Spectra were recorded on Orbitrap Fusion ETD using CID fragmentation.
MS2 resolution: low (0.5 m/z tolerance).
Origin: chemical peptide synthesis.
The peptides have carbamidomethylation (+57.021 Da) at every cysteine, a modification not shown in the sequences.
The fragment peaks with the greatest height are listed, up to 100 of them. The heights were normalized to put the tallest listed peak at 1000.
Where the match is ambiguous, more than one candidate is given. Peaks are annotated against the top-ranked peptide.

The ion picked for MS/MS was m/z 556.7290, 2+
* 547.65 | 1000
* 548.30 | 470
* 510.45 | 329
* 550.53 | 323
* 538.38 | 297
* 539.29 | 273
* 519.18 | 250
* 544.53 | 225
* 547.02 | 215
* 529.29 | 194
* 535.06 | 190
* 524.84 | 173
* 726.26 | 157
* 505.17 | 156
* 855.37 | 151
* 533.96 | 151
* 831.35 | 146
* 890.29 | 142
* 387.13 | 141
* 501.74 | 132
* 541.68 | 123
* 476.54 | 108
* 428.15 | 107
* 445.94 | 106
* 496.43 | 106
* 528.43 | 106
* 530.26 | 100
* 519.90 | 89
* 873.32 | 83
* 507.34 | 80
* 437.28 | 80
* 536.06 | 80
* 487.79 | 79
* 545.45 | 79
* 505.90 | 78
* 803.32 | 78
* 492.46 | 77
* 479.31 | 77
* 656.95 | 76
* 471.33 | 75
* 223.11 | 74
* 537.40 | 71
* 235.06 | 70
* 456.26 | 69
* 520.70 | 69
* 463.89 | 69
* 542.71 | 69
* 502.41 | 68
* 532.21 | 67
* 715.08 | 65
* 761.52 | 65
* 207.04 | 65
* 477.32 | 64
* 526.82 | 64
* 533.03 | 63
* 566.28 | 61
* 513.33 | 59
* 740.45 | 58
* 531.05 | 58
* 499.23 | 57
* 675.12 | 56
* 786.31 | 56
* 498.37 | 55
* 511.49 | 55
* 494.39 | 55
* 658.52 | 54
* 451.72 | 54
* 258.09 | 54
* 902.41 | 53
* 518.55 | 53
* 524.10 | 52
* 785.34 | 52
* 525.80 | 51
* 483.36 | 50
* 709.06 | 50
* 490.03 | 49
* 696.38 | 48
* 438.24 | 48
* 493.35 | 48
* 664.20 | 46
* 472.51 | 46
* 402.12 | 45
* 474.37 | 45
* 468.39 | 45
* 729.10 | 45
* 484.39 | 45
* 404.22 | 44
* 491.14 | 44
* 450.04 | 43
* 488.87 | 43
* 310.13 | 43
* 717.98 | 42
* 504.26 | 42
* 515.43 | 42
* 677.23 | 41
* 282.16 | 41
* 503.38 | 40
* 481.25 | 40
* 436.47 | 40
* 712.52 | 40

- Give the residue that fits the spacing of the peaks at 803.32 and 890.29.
  The separation is 86.97, consistent with serine (S) at residue mass 87.03.

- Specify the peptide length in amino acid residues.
  Peptide length = 9 residues.

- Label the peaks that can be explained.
  547.65 (precursor-H2O²⁺); 519.18 (a4 or b8²⁺); 726.26 (y6); 855.37 (y7); 890.29 (b7); 387.13 (b3); 428.15 (y7²⁺); 873.32 (b7-NH3); 803.32 (b6); 223.11 (y2); 566.28 (y5); 258.09 (b2); 785.34 (b6-H2O); 310.13 (y3)

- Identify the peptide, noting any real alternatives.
  CPECKQSFG, 99%

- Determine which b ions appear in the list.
  b2, b3, b6 and b7.

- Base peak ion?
  The signal at m/z 547.65 is annotated precursor-H2O²⁺: the whole peptide after loss of water.

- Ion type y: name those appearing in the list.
  y2, y3, y5, y6 and y7.